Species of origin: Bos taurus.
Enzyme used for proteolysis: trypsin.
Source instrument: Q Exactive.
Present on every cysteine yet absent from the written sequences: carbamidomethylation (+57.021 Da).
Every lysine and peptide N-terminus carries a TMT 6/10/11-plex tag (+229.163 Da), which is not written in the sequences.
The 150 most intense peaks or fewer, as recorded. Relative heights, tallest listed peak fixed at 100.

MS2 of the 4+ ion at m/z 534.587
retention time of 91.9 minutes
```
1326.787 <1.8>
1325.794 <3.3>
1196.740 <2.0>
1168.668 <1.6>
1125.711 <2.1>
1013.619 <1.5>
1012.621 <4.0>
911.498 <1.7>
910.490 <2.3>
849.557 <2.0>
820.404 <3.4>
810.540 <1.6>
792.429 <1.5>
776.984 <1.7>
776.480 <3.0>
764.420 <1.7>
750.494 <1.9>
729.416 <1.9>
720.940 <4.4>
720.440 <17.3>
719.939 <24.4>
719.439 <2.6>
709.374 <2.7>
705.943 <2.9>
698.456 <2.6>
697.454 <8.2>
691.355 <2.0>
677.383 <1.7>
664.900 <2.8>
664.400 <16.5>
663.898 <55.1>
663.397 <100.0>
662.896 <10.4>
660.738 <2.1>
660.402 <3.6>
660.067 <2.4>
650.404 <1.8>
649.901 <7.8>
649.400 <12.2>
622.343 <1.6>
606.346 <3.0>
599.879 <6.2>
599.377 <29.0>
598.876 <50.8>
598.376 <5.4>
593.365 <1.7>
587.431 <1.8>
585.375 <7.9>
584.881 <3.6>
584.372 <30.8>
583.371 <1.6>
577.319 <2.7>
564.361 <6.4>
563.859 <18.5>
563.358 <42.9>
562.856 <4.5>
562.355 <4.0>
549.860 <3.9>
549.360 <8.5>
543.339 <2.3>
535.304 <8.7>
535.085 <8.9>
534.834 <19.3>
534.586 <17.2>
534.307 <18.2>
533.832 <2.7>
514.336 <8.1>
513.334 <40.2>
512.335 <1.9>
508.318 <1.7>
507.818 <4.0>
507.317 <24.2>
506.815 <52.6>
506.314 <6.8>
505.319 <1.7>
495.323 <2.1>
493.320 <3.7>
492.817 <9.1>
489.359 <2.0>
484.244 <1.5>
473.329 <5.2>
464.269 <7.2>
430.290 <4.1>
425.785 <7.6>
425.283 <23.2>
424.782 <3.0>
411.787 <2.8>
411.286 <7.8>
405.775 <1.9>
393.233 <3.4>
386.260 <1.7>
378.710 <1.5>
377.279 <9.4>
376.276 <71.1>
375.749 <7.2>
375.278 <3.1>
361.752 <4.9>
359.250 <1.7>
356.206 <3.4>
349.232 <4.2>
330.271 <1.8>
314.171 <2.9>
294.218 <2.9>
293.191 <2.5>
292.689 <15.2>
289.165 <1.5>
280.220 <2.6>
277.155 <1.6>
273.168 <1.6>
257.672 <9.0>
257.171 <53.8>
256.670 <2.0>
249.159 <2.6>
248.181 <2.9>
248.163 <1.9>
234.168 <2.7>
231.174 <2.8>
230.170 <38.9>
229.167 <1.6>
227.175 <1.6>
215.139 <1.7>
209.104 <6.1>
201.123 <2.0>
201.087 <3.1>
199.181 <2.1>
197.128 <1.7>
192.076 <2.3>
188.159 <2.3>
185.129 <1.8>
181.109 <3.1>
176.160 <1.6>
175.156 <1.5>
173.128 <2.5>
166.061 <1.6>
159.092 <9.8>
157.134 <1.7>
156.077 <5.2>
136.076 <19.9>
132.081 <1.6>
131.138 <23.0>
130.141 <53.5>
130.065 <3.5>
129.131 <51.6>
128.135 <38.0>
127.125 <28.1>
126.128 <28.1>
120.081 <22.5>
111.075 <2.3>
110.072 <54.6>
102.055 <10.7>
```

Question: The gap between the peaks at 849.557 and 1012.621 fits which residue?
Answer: The residue matching the gap of 163.064 is tyrosine (Y), residue mass 163.063.

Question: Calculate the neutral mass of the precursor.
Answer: 2134.319 Da; that is (m/z − 1.00728) times 4.

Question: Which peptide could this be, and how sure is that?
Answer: KYVYIAELLAHK
Confidence in the match: 99%

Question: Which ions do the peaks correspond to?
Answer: 663.397 (b7^2+); 376.276 (y1); 663.898 (b7^2+ iso1); 110.072 (immonium H); 257.171 (y2^2+); 130.141 (tag reporter); 506.815 (b4^2+); 129.131 (tag reporter); 598.876 (b6^2+); 563.358 (b5^2+); 513.334 (y2); 230.170 (whole tag); 128.135 (tag reporter); 584.372 (y3); 599.377 (b6^2+ iso1); 127.125 (tag reporter); 126.128 (tag reporter); 719.939 (b8^2+); 507.317 (b4^2+ iso1); 425.283 (b3^2+); 131.138 (tag reporter); 136.076 (immonium Y); 534.834 (prec^4+ iso1); 563.859 (b5^2+ iso1); 720.440 (b8^2+ iso1); 534.586 (prec^4+); 664.400 (b7^2+ iso2); 292.689 (y3^2+); 102.055 (immonium E); 377.279 (y1 iso1); 257.672 (y2^2+ iso1); 535.085 (prec^4+ iso2); 697.454 (y4); 514.336 (y2 iso1); 585.375 (y3 iso1); 425.785 (b3^2+ iso1); 375.749 (b2^2+); 564.361 (b5^2+ iso2); 599.879 (b6^2+ iso2); 209.104 (internal AH); 562.856 (y8^2+ iso1); 720.940 (b8^2+ iso2); 349.232 (y4^2+); 1012.621 (b4); 507.818 (b4^2+ iso2); 562.355 (y8^2+); 1325.794 (b7); 181.109 (internal AH-CO); 201.087 (internal AE); 776.480 (b9^2+); 314.171 (internal IAE); 294.218 (b1^2+); 664.900 (b7^2+ iso3); 231.174 (whole tag iso1); 698.456 (y4 iso1); 249.159 (internal YI-CO); 293.191 (y3^2+ iso1); 111.075 (immonium H iso1); 199.181 (internal LL-CO); 1125.711 (b5); 495.323 (y2-H2O); 1196.740 (b6); 849.557 (b3); 405.775 (y5^2+); 750.494 (b2); 587.431 (b1); 1326.787 (b7 iso1); 185.129 (internal IA); 508.318 (b4^2+ iso3); 359.250 (y1-NH3); 776.984 (b9^2+ iso1); 157.134 (internal IA-CO); 277.155 (internal YI); 227.175 (internal LL); 810.540 (y5); 1013.619 (b4 iso1)

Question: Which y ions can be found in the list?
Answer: y1, y2, y3, y4, y5 and y8.